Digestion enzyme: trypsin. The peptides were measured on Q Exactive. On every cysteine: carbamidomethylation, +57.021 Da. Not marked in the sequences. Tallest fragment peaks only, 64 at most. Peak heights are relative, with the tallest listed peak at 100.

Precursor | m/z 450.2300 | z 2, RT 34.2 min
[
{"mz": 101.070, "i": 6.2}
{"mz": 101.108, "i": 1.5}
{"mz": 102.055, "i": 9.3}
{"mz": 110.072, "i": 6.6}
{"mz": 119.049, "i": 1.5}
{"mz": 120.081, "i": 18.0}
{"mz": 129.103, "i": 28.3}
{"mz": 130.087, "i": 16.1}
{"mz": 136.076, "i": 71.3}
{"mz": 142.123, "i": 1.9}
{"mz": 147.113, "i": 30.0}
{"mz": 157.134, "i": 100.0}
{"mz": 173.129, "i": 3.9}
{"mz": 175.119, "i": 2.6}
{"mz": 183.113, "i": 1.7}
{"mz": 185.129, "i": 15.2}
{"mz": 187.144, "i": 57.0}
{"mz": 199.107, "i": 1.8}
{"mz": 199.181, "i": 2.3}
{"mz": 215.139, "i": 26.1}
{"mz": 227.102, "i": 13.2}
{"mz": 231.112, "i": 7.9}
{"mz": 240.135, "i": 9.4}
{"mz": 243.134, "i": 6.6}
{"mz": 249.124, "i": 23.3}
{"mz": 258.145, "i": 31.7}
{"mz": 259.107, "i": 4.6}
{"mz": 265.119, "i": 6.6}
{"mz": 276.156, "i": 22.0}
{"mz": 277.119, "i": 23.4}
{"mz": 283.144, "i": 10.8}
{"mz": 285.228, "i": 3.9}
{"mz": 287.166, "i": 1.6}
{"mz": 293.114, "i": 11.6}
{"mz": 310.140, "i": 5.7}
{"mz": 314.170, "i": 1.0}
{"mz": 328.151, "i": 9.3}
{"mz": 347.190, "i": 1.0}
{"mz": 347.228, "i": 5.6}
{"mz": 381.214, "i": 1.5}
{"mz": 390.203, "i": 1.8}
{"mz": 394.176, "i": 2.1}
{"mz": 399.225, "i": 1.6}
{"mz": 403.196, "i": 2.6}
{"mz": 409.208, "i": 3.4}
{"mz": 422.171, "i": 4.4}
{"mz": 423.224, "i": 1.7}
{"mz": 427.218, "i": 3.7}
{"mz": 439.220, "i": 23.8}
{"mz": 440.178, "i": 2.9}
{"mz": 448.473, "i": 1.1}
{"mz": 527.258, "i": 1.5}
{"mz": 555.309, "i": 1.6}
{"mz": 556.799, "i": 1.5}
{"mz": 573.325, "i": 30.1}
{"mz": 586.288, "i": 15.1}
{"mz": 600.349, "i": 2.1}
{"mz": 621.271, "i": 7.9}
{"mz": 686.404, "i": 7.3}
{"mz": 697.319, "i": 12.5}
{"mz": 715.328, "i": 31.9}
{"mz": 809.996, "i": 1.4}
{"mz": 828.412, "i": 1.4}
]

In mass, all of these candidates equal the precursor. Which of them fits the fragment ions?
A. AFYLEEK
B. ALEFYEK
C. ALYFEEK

Choose B, ALEFYEK. Per candidate, the matched b and y ions number 3 for A, 8 for B and 5 for C.

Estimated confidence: secure
Peak assignments:
m/z 147.113: y1 +K
m/z 276.156: y2 +E
m/z 439.220: y3 +Y
m/z 586.288: y4 +F
m/z 715.328: y5 +E
m/z 828.412: y6 +L
m/z 185.129: b2 +AL
m/z 314.170: b3 +E
m/z 129.103: y1-H2O
m/z 130.087: y1-NH3
m/z 258.145: y2-H2O
m/z 697.319: y5-H2O
m/z 157.134: a2
m/z 215.139: internal-LE-CO
m/z 243.134: internal-LE
m/z 249.124: internal-EF-CO
m/z 259.107: internal-EF-H2O
m/z 265.119: internal-YE-CO
m/z 277.119: internal-EF
m/z 293.114: internal-YE
m/z 390.203: internal-LEF
m/z 101.108: immonium K
m/z 102.055: immonium E
m/z 120.081: immonium F
m/z 136.076: immonium Y